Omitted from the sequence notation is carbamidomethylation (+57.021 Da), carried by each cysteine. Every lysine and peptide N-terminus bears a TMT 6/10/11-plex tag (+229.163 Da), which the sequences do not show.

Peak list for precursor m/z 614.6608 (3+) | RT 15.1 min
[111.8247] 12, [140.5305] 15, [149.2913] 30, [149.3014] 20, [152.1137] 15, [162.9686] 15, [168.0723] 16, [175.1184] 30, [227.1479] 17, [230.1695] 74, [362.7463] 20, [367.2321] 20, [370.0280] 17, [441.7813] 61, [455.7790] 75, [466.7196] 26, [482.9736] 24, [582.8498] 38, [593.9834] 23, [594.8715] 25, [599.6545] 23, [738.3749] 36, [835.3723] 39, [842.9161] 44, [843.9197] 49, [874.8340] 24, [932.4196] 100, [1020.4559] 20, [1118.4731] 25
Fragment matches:
175.1184: y1+
230.1695: intact tag
362.7463: b2++
367.2321: b1+
455.7790: b4++
466.7196: y8++
738.3749: y11++
835.3723: y7+
932.4196: y8+
1118.4731: y10+
What it could be: {"HKGEPPTSSCQR": 0.90}
PTMs: only the fixed ones | Molecular formula: C71[13C]8H130N22[15N]2O24S | Precursor error: -0.8 ppm | Share of listed intensity explained: 48% | Bond coverage: 5 of 11 | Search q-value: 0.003 | Protein: G patch domain-containing protein 8 (Gpatch8, A2A6A1) | Position in protein: 781-792 | Measured neutral mass: 1840.961 Da | Residues the ladder does not order: G3-E4, P6-Q11

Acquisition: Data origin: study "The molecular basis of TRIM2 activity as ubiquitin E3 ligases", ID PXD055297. Species in the dataset: Homo sapiens and Mus musculus. Conditions of this sample: method: TMT isobaric labelling, high pH reversed-phase fractionation, nanoLC-MS/MS DDA; fraction: fraction 10. The proteins had been digested by trypsin. MS/MS fragmentation: HCD.